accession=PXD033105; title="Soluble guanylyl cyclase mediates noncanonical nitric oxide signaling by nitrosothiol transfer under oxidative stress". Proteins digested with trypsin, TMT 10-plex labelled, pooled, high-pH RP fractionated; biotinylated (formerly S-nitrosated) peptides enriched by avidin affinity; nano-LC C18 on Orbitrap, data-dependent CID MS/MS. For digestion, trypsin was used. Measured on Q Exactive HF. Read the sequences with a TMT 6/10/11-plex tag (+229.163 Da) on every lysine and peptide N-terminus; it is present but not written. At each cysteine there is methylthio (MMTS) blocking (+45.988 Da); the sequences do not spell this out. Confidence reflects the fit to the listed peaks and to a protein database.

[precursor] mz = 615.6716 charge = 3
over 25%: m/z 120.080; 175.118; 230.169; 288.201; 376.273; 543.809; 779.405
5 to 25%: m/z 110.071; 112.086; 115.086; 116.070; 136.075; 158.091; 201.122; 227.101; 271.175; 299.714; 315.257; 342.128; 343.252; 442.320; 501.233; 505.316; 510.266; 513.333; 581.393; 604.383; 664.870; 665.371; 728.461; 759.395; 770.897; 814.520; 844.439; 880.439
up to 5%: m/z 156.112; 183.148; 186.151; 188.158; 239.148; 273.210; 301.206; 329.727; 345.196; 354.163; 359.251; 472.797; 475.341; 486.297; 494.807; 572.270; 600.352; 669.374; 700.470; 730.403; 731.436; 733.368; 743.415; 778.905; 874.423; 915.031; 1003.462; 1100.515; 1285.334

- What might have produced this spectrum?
  LVRFPEDLENDIR
How sure: secure

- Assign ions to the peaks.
  175.118: y1; 288.201: y2; 759.395: y6; 874.423: y7; 1003.462: y8; 1100.515: y9; 343.252: b1; 442.320: b2; 299.714: b3(2+); 486.297: b6(2+); 543.809: b7(2+); 600.352: b8(2+); 664.870: b9(2+); 779.405: b11(2+); 158.091: y1-NH3; 271.175: y2-NH3; 581.393: b3-NH3; 728.461: b4-NH3; 770.897: b11-NH3(2+); 315.257: a1; 227.101: int PE; 342.128: int PED; 112.086: immonium R-NH3; 120.080: immonium F; 230.169: whole tag; 665.371: b9(2+) iso1